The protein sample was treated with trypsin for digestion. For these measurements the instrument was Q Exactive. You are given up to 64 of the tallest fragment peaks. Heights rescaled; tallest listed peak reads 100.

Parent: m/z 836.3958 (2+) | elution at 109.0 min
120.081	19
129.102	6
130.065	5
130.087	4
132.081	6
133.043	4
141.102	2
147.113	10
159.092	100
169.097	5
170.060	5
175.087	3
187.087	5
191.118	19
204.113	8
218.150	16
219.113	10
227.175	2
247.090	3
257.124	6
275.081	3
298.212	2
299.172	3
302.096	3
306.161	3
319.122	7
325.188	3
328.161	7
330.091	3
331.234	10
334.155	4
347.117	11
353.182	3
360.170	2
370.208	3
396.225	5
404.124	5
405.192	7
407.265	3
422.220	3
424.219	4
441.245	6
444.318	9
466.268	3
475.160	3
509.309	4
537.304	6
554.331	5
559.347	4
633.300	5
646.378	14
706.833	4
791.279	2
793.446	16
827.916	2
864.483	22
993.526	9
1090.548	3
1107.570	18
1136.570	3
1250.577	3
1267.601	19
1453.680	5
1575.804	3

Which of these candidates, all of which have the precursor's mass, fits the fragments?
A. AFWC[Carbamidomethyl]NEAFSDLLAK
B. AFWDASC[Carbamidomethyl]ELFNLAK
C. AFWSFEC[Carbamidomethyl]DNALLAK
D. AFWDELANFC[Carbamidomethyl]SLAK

Best fit: A
Matches among the b and y ions: 14 for A, 7 for B, 8 for C and 7 for D.

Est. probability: 99%
Fragment annotation: y1+ +K at 147.113 | y2+ +A at 218.150 | y3+ +L at 331.234 | y4+ +L at 444.318 | y5+ +D at 559.347 | y6+ +S at 646.378 | y7+ +F at 793.446 | y8+ +A at 864.483 | y9+ +E at 993.526 | y10+ +N at 1107.570 | y11+ +C[Carbamidomethyl] at 1267.601 | y12+ +W at 1453.680 | b2+ +AF at 219.113 | b3+ +W at 405.192 | y1-H2O+ at 129.102 | y1-NH3+ at 130.087 | y10-NH3+ at 1090.548 | y11-NH3+ at 1250.577 | b6-NH3+ at 791.279 | a2+ at 191.118 | int(LL) at 227.175 | int(C[Carbamidomethyl]N) at 275.081 | int(LLA) at 298.212 | int(FW-CO) at 306.161 | int(WC[Carbamidomethyl]-CO) at 319.122 | int(FW) at 334.155 | int(WC[Carbamidomethyl]) at 347.117 | int(C[Carbamidomethyl]NE) at 404.124 | int(C[Carbamidomethyl]NEA) at 475.160 | immonium F at 120.081 | immonium C(cam) at 133.043 | immonium W at 159.092
Probable co-eluting peptide: AANALLIPAPPNNIDFASTAHFLK, charge 3, m/z 836.12; its peaks: b3+ at 257.124 | b4+ at 328.161 | y3+ at 407.265 | b5+ at 441.245 | b6+ at 554.331 | y10+ at 1136.570